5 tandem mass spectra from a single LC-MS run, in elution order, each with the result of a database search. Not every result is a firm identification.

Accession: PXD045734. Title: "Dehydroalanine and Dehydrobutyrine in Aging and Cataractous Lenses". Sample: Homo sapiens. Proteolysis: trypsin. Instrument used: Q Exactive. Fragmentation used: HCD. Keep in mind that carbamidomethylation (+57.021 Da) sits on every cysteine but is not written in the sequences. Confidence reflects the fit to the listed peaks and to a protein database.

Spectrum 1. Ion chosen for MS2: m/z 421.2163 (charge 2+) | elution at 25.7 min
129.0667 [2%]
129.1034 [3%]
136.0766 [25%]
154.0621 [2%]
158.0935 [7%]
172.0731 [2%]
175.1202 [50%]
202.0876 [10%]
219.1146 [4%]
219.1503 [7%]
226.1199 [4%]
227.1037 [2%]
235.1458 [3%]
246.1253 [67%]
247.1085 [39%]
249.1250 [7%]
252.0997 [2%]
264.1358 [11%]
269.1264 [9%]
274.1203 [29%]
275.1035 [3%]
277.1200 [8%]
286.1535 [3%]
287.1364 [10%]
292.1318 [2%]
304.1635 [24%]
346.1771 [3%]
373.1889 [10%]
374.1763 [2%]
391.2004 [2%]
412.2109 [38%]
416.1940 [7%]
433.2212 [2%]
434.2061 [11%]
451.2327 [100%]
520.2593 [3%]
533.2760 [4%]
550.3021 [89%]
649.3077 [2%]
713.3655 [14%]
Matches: unidentified

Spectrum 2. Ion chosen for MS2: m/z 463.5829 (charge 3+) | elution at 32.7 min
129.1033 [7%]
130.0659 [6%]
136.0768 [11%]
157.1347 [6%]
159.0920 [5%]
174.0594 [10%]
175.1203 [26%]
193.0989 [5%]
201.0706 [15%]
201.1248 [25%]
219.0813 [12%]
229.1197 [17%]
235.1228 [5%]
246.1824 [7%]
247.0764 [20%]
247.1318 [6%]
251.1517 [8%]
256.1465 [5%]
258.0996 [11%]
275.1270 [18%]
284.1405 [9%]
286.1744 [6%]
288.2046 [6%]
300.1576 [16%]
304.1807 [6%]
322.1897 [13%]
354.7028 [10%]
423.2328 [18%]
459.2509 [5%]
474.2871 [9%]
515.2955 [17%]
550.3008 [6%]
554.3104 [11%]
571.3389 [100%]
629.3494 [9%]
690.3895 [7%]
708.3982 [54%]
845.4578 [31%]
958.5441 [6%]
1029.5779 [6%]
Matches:
1. MDIAIHHPWIR (0.99)
Monoisotopic mass: 1387.7183 Da | Explained intensity: 83% | Protein: Alpha-crystallin B chain (CRYAB, P02511) | Location: 1-11 | Taxon: Homo sapiens | Order taken from the database: none
Annotated peaks: 571.3389: y4 | 708.3982: y5 | 845.4578: y6 | 175.1203: y1 | 201.1248: int(DI-CO) | 247.0764: b2 | 275.1270: int(HH) | 423.2328: y6^2 | 229.1197: int(DI) | 515.2955: y8^2 | 300.1576: int(DIA) | 322.1897: int(AIH) | 219.0813: a2 | 554.3104: y4-NH3 | 354.7028: y5^2 | 284.1405: int(PW) | 629.3494: y10^2 | 474.2871: y3 | 251.1517: int(IH) | 247.1318: int(HH-CO) | 1029.5779: y8 | 958.5441: y7 | 286.1744: y4^2 | 288.2046: y2 | 459.2509: int(AIHH) | 256.1465: int(PW-CO) | 235.1228: int(HP) | 159.0920: W immonium

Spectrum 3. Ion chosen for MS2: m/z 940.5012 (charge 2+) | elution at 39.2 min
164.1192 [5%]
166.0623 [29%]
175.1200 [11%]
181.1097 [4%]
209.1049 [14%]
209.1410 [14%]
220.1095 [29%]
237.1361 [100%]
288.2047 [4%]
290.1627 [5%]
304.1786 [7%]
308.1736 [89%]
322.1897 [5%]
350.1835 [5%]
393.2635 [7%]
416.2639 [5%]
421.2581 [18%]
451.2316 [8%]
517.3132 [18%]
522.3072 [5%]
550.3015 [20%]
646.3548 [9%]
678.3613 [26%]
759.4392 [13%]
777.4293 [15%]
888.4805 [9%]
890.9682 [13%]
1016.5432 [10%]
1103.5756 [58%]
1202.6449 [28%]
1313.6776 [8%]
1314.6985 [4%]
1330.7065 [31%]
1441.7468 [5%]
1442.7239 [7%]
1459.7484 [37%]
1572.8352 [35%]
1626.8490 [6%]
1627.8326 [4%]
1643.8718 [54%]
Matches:
1. VHALEQVSQELETQLR (0.99)
Monoisotopic mass: 1878.9799 Da | Explained intensity: 89% | Protein: Phakinin (BFSP2, Q13515) | Location: 122-137 | Taxon: Homo sapiens | Order taken from the database: none
Annotated peaks: 237.1361: b2 | 308.1736: b3 | 1103.5756: y9 | 1643.8718: y14 | 1459.7484: y12 | 1572.8352: y13 | 1330.7065: y11 | 1202.6449: y10 | 678.3613: b6 | 550.3015: b5 | 517.3132: y4 | 421.2581: b4 | 777.4293: b7 | 209.1049: int(HA) | 209.1410: a2 | 890.9682: y15^2 | 759.4392: y6 | 175.1200: y1 | 1016.5432: y8 | 888.4805: y7 | 646.3548: y5 | 1313.6776: y11-NH3 | 451.2316: int(HALE) | 1442.7239: y12-NH3 | 393.2635: a4 | 1626.8490: y14-NH3 | 416.2639: y3 | 1441.7468: y12-H2O | 290.1627: b3-H2O | 522.3072: a5 | 322.1897: int(HAL) | 181.1097: int(HA-CO) | 288.2047: y2

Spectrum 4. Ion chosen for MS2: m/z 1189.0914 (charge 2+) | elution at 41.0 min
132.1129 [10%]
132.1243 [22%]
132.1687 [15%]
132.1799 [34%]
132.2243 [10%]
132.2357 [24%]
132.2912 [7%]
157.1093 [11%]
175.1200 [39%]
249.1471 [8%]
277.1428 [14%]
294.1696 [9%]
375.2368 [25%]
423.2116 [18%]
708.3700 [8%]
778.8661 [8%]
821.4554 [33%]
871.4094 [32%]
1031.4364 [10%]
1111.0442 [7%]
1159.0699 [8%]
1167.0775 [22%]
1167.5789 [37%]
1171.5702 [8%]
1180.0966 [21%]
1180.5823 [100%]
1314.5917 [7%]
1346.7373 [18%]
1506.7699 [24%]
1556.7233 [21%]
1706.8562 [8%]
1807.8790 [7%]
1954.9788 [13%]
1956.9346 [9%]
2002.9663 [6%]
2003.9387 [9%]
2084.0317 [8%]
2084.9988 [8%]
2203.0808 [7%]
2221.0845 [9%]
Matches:
1. RHEFTAECPSVLELGFETVR (0.99)
Monoisotopic mass: 2376.1532 Da | Explained intensity: 67% | Protein: Beta-crystallin A4 (CRYBA4, P53673) | Location: 26-45 | Taxon: Homo sapiens | Order taken from the database: A6-E7, P9-V11, L12-E13, G15-E17, T18-V19
Annotated peaks: 1180.5823: prec-NH3^2 | 175.1200: y1 | 821.4554: y7 | 871.4094: b7 | 375.2368: y3 | 1506.7699: y13 | 1180.0966: prec-H2O^2 | 1556.7233: b13 | 423.2116: b3 | 1346.7373: y12 | 277.1428: b2-NH3 | 1954.9788: y17 | 157.1093: y1-H2O | 1031.4364: b8 | 2221.0845: y19 | 294.1696: b2 | 778.8661: b13^2 | 708.3700: y6 | 2084.0317: y18 | 1706.8562: y15 | 1111.0442: y19^2 | 2203.0808: b19 | 1314.5917: b11 | 1807.8790: y16 | 2002.9663: b17

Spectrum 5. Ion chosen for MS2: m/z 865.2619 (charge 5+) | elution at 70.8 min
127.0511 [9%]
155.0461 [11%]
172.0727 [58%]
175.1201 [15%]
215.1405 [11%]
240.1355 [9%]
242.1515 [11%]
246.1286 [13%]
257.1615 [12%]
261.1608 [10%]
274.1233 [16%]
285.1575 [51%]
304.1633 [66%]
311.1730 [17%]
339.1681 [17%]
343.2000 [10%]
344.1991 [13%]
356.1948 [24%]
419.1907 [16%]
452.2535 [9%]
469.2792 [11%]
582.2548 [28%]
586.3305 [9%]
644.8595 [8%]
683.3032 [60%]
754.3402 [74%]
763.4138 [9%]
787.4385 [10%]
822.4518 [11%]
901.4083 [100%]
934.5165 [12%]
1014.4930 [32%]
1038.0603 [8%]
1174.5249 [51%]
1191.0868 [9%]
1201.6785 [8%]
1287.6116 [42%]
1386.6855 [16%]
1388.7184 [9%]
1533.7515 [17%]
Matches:
1. GNLALNTLHPAVSVGQATTVEIFLTLQFVLCIFATYDER (0.99)
Monoisotopic mass: 4321.2457 Da | Explained intensity: 89% | Protein: Lens fiber major intrinsic protein (MIP, P30301) | Location: 114-152 | Taxon: Homo sapiens | Order taken from the database: G1-N2, N6-H9, P10-V12, V14-A17, T18-Q27
Annotated peaks: 901.4083: y7 | 754.3402: y6 | 304.1633: y2 | 683.3032: y5 | 172.0727: b2 | 285.1575: b3 | 1174.5249: y9 | 1287.6116: y10 | 1014.4930: y8 | 582.2548: y4 | 356.1948: b4 | 339.1681: b4-NH3 | 1533.7515: y12 | 419.1907: y3 | 1386.6855: y11 | 274.1233: int(LC) | 175.1201: y1 | 246.1286: int(LC-CO) | 934.5165: b9 | 257.1615: a3 | 215.1405: int(TL) | 155.0461: b2-NH3 | 822.4518: b17^2 | 242.1515: int(LQ) | 469.2792: b5 | 261.1608: int(IF) | 343.2000: int(TLQ) | 452.2535: b5-NH3 | 644.8595: b13^2 | 1201.6785: b12